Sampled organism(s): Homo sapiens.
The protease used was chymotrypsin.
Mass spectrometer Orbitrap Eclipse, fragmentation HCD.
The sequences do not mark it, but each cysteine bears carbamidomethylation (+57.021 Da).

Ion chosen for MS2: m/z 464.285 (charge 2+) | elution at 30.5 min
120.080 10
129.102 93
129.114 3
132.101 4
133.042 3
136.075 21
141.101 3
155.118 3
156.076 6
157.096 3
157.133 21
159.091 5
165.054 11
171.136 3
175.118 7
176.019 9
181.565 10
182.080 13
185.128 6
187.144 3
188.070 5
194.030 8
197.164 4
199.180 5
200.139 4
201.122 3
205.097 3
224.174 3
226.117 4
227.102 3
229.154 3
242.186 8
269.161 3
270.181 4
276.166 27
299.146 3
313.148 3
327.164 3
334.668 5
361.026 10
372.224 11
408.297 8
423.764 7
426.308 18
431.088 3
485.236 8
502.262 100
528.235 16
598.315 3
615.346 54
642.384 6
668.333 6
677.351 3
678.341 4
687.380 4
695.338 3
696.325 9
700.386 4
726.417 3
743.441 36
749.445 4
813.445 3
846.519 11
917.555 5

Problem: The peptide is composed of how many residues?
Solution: 8 residues long.

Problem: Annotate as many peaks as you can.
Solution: 502.26 is y4, 615.35 is y5, 743.44 is y6, 276.17 is y2, 157.13 is a2, 426.31 is b4, 372.22 is y6++, 485.24 is y4-NH3, 242.19 is int LK, 408.30 is b4-H2O, 175.12 is y1, 185.13 is b2, 227.10 is int PE, 726.42 is y6-NH3, 129.11 is immonium R, 598.32 is y5-NH3

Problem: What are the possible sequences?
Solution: ALKLPETR
Conf.: secure, 99%

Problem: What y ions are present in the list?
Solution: y1, y2, y4, y5 and y6.

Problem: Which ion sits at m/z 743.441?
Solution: The signal at m/z 743.441 is annotated y6: the last 6 residues (KLPETR), charge 1+.